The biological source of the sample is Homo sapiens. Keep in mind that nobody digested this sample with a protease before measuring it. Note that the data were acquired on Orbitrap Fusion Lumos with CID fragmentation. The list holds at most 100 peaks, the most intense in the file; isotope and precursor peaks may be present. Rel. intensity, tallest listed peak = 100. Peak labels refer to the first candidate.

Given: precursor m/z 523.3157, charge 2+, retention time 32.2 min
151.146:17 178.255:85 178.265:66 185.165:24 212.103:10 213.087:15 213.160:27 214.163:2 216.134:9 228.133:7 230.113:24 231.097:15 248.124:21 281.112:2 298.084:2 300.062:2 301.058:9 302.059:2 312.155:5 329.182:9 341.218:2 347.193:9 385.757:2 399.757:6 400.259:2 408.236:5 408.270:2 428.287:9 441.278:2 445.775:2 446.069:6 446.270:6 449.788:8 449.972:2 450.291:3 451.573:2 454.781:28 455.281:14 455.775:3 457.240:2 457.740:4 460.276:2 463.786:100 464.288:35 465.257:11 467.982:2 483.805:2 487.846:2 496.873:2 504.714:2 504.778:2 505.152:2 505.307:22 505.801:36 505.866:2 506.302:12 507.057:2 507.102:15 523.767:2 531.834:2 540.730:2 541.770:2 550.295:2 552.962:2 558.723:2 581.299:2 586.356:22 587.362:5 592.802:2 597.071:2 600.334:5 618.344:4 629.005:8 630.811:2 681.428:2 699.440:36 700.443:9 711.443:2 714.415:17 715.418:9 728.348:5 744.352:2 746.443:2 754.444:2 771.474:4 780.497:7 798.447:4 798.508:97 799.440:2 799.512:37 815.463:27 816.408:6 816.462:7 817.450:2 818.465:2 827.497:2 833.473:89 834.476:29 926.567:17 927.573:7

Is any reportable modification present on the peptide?
No modifications to list.

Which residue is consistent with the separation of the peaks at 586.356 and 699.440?
For a gap of 113.084, the match is leucine or isoleucine (L/I), with residue mass 113.084.

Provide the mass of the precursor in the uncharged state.
First m/z − 1.00728, then × 2: 1044.617 Da.

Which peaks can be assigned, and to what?
- 248.124: y2+
- 347.193: y3+
- 460.276: y4+
- 618.344: y6+
- 746.443: y7+
- 833.473: y8+
- 213.160: b2+
- 428.287: b4+
- 586.356: b6+
- 699.440: b7+
- 798.508: b8+
- 399.757: b8++
- 926.567: b9+
- 463.786: b9++
- 230.113: y2-H2O+
- 231.097: y2-NH3+
- 329.182: y3-H2O+
- 600.334: y6-H2O+
- 815.463: y8-H2O+
- 408.236: y8-H2O++
- 681.428: b7-H2O+
- 341.218: b7-H2O++
- 780.497: b8-H2O+
- 454.781: b9-H2O++
- 185.165: a2+
- 216.134: int. SK
- 228.133: int. VQ
- 400.259: int. KGTL
- 214.163: b2+ isotope
- 455.281: b9-H2O++ isotope
- 464.288: b9++ isotope
- 587.362: b6+ isotope
- 700.443: b7+ isotope
- 799.512: b8+ isotope
- 816.462: y8-H2O+ isotope
- 834.476: y8+ isotope
- 927.573: b9+ isotope

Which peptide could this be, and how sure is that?
LVSKGTLVQT 0.99

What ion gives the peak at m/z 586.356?
The signal at m/z 586.356 corresponds to b6+, namely the first 6 residues (LVSKGT), charge 1+.

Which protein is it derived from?
Histone H1.4 (H1-4, P10412), residues 87 to 96; the same sequence is also encoded elsewhere (other genes: 4).

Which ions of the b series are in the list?
b2, b4, b6, b7, b8 and b9.